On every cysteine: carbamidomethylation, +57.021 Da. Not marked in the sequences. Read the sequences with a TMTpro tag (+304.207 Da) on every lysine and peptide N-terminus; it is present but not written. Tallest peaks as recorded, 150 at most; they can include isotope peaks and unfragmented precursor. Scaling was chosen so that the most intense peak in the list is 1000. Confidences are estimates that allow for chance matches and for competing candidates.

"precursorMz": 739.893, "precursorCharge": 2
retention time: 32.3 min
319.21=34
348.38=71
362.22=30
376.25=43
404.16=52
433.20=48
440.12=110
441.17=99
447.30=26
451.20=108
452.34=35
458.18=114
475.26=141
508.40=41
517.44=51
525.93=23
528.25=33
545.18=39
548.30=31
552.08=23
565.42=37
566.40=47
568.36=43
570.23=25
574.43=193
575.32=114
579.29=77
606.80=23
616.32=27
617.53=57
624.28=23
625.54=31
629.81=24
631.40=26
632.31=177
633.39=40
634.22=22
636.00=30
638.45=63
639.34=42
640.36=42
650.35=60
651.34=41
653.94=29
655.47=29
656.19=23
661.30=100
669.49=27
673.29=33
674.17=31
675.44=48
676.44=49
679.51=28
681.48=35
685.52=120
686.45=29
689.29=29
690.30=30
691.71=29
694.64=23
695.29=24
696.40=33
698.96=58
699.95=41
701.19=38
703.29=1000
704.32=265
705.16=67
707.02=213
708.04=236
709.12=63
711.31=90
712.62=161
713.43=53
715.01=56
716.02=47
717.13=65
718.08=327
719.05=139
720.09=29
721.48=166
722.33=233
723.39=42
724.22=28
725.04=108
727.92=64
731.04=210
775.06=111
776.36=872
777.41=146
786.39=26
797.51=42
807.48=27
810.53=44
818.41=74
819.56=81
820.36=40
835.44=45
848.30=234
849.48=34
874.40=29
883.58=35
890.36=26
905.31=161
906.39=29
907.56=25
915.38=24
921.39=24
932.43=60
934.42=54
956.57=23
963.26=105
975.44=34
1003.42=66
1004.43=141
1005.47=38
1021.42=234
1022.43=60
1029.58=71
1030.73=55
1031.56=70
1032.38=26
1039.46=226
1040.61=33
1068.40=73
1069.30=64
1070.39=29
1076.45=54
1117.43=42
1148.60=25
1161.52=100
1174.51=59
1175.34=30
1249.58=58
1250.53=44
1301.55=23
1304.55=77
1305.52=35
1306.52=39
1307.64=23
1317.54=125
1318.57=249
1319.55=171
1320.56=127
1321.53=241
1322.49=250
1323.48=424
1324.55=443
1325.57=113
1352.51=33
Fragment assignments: 458.18 is y4 | 545.18 is y5 | 703.29 is y7 | 818.41 is y8 | 905.31 is y9 | 1004.43 is y10 | 1117.43 is y11 | 362.22 is b1 | 475.26 is b2 | 574.43 is b3 | 661.30 is b4 | 776.36 is b5 | 934.42 is b7 | 1021.42 is b8 | 1304.55 is b11 | 440.12 is y4-H2O | 447.30 is a2 | 731.04 is precursor-H2O++ | 704.32 is y7 isotope | 777.41 is b5 isotope | 906.39 is y9 isotope | 1005.47 is y10 isotope | 1022.43 is b8 isotope | 1305.52 is b11 isotope
Best hit: GLVSDGTSPGER - 99%
Formula: C55[13C]7H104N16[15N]2O23; Intensity explained: 31%; Backbone bonds with an ion: 8 of 11; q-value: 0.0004; Protein's organism: Homo sapiens; Stretches of unproven order: G6-T7, P9-E11

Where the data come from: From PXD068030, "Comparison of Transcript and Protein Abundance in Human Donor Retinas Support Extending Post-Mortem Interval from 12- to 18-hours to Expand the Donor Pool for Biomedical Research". Taxonomy: Homo sapiens. Sample conditions: material: retina (macular punch inferior to fovea); mixed in multiplex: post-mortem interval 12 h and 18 h, 7 donors; fraction: high pH fraction 20% acetonitrile. The peptides come from proteins digested with trypsin. Fragmentation by CID; spectra measured on Orbitrap Eclipse. Low-resolution MS/MS; allow 0.5 m/z on fragment masses.